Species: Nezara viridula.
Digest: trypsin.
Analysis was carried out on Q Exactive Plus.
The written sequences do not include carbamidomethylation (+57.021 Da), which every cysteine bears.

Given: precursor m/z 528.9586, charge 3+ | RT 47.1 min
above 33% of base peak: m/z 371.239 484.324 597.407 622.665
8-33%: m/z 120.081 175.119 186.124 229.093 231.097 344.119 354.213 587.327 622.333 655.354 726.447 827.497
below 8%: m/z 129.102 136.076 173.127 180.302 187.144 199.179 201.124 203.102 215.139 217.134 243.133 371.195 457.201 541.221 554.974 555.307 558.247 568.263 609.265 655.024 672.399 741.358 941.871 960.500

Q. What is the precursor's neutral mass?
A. The m/z less the proton mass (1.00728), all multiplied by 3, is 1583.854 Da.

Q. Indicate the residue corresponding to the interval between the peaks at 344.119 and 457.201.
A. The step is 113.082; leucine or isoleucine (L/I) has residue mass 113.084 and matches it.

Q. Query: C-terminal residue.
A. R (arginine).

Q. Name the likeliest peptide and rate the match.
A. NNDITSITEIIPVR [confident]

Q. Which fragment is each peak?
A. internal SI-CO at 173.127, y1 at 175.119, y3++ at 186.124, internal IT-CO at 187.144, internal SI at 201.124, internal TE-CO at 203.102, internal IT at 215.139, b2 at 229.093, internal TE at 231.097, internal EI at 243.133, b3 at 344.119, y3-NH3 at 354.213, y3 at 371.239, b4 at 457.201, y4 at 484.324, b5-NH3 at 541.221, b5 at 558.247, y5 at 597.407, y6 at 726.447, y7 at 827.497

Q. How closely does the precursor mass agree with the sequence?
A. Calculation gives m/z 528.9579, hence an error of +1.3 ppm.

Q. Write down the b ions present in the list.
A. b2, b3, b4 and b5.